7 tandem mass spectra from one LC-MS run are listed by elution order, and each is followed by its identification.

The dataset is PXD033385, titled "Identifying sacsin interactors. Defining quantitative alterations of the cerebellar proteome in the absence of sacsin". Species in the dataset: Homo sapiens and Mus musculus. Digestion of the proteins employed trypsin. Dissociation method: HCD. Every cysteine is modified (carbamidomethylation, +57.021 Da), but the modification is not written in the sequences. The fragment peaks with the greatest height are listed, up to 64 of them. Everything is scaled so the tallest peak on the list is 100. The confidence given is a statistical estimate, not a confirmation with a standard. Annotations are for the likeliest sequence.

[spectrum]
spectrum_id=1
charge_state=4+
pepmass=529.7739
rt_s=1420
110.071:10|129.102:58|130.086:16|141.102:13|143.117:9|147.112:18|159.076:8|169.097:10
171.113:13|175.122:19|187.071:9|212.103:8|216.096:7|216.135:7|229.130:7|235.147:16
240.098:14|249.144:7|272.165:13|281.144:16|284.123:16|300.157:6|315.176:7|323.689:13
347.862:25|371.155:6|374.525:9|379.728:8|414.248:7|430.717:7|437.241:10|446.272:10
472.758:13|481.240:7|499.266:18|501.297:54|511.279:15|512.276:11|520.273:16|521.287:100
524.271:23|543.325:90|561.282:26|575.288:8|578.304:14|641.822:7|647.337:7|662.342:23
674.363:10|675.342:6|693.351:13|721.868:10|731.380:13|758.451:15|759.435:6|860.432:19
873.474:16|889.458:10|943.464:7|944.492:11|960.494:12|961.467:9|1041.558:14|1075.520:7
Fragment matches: [(175.122, "y1"), (446.272, "y4"), (543.325, "y5"), (272.165, "y5^2+"), (758.451, "y7"), (379.728, "y7^2+"), (873.474, "y8"), (437.241, "y8^2+"), (472.758, "y9^2+"), (1041.558, "y10"), (521.287, "y10^2+"), (347.862, "y10^3+"), (578.304, "y11^2+"), (693.351, "y13^2+"), (721.868, "y14^2+"), (159.076, "b2"), (315.176, "b3"), (414.248, "b4"), (561.282, "b5"), (281.144, "b5^2+"), (674.363, "b6"), (731.380, "b7"), (860.432, "b8"), (430.717, "b8^2+"), (961.467, "b9"), (481.240, "b9^2+"), (1075.520, "b10"), (512.276, "y10-18^2+"), (943.464, "b9-18"), (141.102, "int(PA-28)"), (143.117, "int(LG-28)"), (169.097, "int(PA)"), (171.113, "int(LG)"), (187.071, "int(GE)"), (212.103, "int(NP)"), (216.096, "int(TN)"), (216.135, "int(SK)"), (284.123, "int(PAD)"), (300.157, "int(LGE)"), (371.155, "int(PADS)")]
Candidate: TGRVM(+15.99)LGETNPADSKPGTIR
How sure: firm, 99%
Elemental formula: C87H150N28O31S
Bond coverage: 15 of 19

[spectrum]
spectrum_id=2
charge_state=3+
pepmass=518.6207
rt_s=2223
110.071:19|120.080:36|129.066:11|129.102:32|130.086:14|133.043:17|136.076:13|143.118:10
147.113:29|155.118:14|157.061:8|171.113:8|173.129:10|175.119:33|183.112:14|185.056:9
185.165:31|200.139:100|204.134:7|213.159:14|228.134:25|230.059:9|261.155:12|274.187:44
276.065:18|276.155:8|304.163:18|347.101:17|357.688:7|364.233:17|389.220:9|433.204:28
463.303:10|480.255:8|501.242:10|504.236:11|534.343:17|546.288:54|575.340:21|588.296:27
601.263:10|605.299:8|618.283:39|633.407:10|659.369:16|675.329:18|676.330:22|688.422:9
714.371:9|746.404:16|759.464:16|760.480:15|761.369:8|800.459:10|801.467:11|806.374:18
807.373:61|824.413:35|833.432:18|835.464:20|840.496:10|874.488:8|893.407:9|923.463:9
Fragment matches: [(175.119, "y1"), (480.255, "y4"), (714.371, "y6"), (357.688, "y6^2+"), (501.242, "b4"), (840.496, "b7"), (110.071, "imm. H"), (120.080, "imm. F")]
Candidate: ETNRLLLPHAFSR
How sure: good, 85%
Lower-ranked matches: anything else, speculative, 15%
Elemental formula: C69H112N22O19
Bond coverage: 4 of 12
Further peaks fit a co-eluting peptide: CDAISVLEK (2+, m/z 517.76): y1 147.113, b2 276.065, y2 276.155, b3 347.101, y5 575.340, y6 688.422, y7 759.464, y8 874.488

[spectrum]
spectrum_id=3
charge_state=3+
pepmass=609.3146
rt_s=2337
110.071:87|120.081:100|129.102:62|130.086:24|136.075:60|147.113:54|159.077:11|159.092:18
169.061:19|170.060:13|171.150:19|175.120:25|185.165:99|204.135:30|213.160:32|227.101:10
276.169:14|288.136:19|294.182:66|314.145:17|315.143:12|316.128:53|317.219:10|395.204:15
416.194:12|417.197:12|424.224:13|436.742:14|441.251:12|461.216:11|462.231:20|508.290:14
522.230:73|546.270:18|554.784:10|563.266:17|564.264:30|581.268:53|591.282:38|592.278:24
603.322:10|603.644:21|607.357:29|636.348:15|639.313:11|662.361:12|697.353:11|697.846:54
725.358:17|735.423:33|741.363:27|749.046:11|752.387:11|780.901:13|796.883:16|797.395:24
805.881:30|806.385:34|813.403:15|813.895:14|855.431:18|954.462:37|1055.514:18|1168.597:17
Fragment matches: [(175.120, "y1"), (395.204, "y3"), (508.290, "y4"), (607.357, "y5"), (735.423, "y6"), (436.742, "y7^2+"), (662.361, "b5"), (954.462, "b7"), (546.270, "b8^2+"), (603.322, "parent-18^3+"), (603.644, "parent-17^3+"), (110.071, "imm. H"), (136.075, "imm. Y")]
Candidate: RTLQYYEHQVIGYR
How sure: firm, 99%
Elemental formula: C83H124N24O23
Bond coverage: 7 of 13

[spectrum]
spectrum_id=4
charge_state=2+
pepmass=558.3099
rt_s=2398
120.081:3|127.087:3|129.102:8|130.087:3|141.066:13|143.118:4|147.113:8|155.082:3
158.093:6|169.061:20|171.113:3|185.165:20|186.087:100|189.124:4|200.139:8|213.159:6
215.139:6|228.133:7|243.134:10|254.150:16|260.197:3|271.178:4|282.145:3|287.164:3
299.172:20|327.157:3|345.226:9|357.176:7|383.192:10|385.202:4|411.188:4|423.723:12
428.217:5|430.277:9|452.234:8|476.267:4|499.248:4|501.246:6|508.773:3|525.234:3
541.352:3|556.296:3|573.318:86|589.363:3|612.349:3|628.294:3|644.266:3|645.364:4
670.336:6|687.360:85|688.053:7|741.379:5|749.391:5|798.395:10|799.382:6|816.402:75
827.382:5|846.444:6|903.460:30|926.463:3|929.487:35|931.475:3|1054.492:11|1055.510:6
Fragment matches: [(147.113, "y1"), (260.197, "y2"), (749.391, "y6"), (846.444, "y7"), (423.723, "y7^2+"), (903.460, "y8"), (452.234, "y8^2+"), (508.773, "y9^2+"), (213.159, "b2"), (129.102, "y1-18"), (130.087, "y1-17"), (185.165, "a2")]
Candidate: VLGPCSEILK
How sure: good, 90%
Elemental formula: C49H86N12O15S
Bond coverage: 6 of 9

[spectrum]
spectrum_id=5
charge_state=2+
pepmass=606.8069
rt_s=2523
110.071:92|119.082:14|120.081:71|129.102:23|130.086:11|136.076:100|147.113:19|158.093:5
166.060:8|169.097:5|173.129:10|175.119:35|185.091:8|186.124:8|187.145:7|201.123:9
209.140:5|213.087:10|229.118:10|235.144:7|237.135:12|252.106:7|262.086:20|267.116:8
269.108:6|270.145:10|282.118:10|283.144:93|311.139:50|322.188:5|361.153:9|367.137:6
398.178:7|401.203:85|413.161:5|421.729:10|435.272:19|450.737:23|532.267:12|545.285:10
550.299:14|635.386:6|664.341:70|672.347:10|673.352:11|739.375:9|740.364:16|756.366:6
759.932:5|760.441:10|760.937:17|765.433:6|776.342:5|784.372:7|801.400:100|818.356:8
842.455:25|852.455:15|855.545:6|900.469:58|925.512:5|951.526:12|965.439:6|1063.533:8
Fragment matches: [(398.178, "y3"), (739.375, "y6"), (852.455, "y7"), (951.526, "y8"), (262.086, "b2"), (361.153, "b3"), (110.071, "imm. H")]
Candidate: TCVILDLHNQ
How sure: good, 90%
Elemental formula: C51H85N15O17S
Bond coverage: 4 of 9

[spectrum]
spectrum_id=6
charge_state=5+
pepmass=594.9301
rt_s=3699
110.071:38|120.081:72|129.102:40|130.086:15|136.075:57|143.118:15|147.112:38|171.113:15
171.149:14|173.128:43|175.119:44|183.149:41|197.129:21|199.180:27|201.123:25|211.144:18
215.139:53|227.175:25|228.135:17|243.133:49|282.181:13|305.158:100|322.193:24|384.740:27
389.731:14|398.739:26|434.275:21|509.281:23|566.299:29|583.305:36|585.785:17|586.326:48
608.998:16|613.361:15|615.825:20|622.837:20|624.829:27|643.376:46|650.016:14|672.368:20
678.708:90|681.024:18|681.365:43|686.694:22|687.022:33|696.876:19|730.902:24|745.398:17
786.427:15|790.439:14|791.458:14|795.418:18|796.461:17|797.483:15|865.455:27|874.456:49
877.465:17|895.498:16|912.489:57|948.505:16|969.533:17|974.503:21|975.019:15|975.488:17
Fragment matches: [(175.119, "y1"), (305.158, "y4^2+"), (624.829, "y10^2+"), (681.365, "y11^2+"), (730.902, "y12^2+"), (795.418, "y13^2+"), (874.456, "y15^2+"), (583.305, "y15^3+"), (974.503, "y17^2+"), (650.016, "y17^3+"), (796.461, "b7"), (398.739, "b7^2+"), (615.825, "y10-18^2+"), (672.368, "y11-18^2+"), (786.427, "y13-18^2+"), (865.455, "y15-18^2+"), (389.731, "b7-18^2+"), (136.075, "imm. Y")]
Candidate: RDKPVTVVQSIGTEVIGTLRPDYRDR
How sure: good, 90%
Elemental formula: C128H216N40O41
Bond coverage: 9 of 25

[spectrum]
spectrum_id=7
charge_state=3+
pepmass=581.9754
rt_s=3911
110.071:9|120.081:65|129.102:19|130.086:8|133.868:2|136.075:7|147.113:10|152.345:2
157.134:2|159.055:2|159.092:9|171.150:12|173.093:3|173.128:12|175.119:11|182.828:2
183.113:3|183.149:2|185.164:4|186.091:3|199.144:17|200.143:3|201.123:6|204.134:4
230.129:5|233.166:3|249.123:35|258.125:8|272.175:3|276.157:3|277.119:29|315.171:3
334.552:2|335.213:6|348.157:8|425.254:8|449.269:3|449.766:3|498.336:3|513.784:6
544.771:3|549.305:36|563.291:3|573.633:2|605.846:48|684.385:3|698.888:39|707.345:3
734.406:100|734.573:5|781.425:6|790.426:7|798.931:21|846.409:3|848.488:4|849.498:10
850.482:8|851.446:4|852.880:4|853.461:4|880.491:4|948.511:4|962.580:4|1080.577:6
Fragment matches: [(175.119, "y1"), (335.213, "y6^2+"), (449.269, "y8^2+"), (513.784, "y9^2+"), (549.305, "y10^2+"), (605.846, "y11^2+"), (698.888, "y12^2+"), (734.406, "y13^2+"), (798.931, "y14^2+"), (277.119, "b2"), (348.157, "b3"), (781.425, "y7-17"), (880.491, "y8-17"), (1080.577, "y10-17"), (790.426, "y14-17^2+"), (249.123, "a2"), (230.129, "int(AW-28)"), (258.125, "int(AW)"), (120.081, "imm. F"), (159.092, "imm. W"), (449.766, "y8^2+ 13C")]
Candidate: FEAWLAEVEGRLPAR
How sure: firm, 99%
Elemental formula: C80H122N22O22
Bond coverage: 9 of 14